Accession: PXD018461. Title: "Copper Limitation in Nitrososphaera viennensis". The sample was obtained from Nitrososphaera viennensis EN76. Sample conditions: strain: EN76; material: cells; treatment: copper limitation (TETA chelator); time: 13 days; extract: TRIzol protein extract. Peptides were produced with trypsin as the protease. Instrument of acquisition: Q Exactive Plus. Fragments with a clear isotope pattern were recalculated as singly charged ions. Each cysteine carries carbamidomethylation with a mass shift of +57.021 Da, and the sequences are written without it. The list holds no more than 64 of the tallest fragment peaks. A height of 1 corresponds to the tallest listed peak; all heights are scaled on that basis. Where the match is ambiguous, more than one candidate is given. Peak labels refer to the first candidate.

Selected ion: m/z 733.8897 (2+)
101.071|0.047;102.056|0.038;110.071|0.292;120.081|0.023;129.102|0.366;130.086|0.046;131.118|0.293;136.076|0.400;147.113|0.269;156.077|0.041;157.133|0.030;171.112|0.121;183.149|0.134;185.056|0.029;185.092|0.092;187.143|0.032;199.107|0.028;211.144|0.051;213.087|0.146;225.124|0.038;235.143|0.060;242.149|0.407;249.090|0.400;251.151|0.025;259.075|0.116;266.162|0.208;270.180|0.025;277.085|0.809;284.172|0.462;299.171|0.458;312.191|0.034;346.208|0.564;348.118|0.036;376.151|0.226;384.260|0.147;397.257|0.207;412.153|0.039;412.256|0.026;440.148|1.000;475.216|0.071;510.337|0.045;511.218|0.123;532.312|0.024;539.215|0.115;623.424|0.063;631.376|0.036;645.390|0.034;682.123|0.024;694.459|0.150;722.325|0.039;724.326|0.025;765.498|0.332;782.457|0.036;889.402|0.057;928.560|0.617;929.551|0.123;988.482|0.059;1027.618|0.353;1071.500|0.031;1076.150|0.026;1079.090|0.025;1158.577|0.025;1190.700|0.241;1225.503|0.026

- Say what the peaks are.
  147.113 (y1 +K); 284.172 (y2 +H); 397.257 (y3 +L); 510.337 (y4 +L); 623.424 (y5 +L); 694.459 (y6 +A); 765.498 (y7 +A); 928.560 (y8 +Y); 1027.618 (y9 +V); 1190.700 (y10 +Y); 277.085 (b2 +M(+15.99)E); 440.148 (b3 +Y); 539.215 (b4 +V); 129.102 (y1-H2O); 130.086 (y1-NH3); 266.162 (y2-H2O); 213.087 (b2-CH4SO); 259.075 (b2-H2O); 376.151 (b3-CH4SO); 475.216 (b4-CH4SO); 249.090 (a2); 412.153 (a3); 511.218 (a4); 251.151 (internal-LH); 102.056 (imm(E)); 110.071 (imm(H)); 136.076 (imm(Y))

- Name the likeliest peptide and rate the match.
  M(+15.99)EYVYAALLLHK, probability 99%

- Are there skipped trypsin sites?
  There are none.

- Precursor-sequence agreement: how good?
  Using the theoretical m/z of 733.8892, one obtains an error of +0.6 ppm.